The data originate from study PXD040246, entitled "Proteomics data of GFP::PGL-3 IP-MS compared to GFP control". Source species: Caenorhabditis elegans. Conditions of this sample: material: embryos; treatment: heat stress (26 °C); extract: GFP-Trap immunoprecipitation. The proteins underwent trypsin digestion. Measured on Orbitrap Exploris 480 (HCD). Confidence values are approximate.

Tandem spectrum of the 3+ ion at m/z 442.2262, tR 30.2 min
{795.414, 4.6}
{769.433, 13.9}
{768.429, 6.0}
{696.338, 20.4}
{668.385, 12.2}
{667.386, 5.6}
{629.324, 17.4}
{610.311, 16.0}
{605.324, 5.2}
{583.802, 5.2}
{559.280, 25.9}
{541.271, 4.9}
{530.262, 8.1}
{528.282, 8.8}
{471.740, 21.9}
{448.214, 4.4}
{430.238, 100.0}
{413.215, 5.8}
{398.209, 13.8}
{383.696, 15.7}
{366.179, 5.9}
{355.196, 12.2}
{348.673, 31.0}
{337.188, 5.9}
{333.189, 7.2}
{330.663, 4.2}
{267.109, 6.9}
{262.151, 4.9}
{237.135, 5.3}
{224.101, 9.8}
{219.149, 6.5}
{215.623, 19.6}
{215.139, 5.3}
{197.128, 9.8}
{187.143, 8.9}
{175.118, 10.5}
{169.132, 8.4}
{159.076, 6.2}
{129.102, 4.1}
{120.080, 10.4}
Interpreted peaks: 120.080 = immonium F, 159.076 = a2, 169.132 = int(T[Dehydrated]L-CO), 175.118 = y1, 197.128 = int(T[Dehydrated]L), 215.623 = y4²⁺, 237.135 = int(VH), 262.151 = y2, 267.109 = int(HE), 333.189 = y3, 348.673 = y6²⁺, 383.696 = b7²⁺, 398.209 = y7²⁺, 413.215 = y4-NH3, 430.238 = y4, 448.214 = b8²⁺, 471.740 = y8²⁺, 528.282 = y9²⁺, 530.262 = b5, 541.271 = y5-H2O, 559.280 = y5, 605.324 = y11²⁺, 629.324 = b6, 696.338 = y6, 795.414 = y7
First choice: DAT[Dehydrated]LFVHEPASR, leaning; else D[Dehydrated]ATLFVHEPASR, doubtful
Same sequence; the site is what is uncertain.